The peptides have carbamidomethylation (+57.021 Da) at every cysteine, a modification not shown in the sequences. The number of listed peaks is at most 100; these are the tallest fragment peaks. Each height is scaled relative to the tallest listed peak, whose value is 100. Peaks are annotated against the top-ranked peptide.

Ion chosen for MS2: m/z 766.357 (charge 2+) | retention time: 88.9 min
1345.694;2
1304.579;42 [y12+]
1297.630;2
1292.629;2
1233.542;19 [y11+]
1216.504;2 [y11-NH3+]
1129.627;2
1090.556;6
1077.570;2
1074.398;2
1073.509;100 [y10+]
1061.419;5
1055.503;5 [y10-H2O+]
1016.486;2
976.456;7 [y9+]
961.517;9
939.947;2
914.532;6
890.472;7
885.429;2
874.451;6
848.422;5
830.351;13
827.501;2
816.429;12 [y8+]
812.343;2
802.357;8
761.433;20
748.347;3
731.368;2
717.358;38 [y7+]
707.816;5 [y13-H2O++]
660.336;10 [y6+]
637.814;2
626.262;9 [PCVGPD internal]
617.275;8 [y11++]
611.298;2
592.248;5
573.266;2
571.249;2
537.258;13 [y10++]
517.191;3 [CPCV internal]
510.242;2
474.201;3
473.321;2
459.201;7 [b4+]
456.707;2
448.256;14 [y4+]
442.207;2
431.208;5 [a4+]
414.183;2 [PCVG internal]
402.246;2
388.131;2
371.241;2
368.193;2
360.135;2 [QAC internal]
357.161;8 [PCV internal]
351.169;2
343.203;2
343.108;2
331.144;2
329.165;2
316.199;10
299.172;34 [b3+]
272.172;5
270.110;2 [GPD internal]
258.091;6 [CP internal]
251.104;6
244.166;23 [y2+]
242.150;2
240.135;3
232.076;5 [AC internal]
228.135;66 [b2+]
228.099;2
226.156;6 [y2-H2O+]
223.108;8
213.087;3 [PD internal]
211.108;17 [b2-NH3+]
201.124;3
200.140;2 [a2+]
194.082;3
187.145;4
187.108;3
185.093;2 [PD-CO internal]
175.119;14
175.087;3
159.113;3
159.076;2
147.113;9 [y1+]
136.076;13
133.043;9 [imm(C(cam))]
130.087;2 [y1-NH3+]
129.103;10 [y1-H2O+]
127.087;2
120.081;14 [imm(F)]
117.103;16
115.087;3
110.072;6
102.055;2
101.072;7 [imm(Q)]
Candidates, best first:
  VQACPCVGPDGFPK 0.99
Chemical formula: C66H102N18O20S2 | Calculated mass: 1530.6959 Da | Share of listed intensity explained: 67% | Cleavages seen: 10 of 13 | Protein match: Mucin-5B (MUC5B, Q9HC84) | Species: Homo sapiens | Order taken from the database: V1-Q2, P9-D10, G11-F12

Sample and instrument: Derived from Homo sapiens. Experimental condition: material: stimulated saliva; extract: LysC and trypsin digest; method: nano-LC C18 reversed phase, Q Exactive HF, top12 DDA HCD. Spectra were acquired by HCD fragmentation.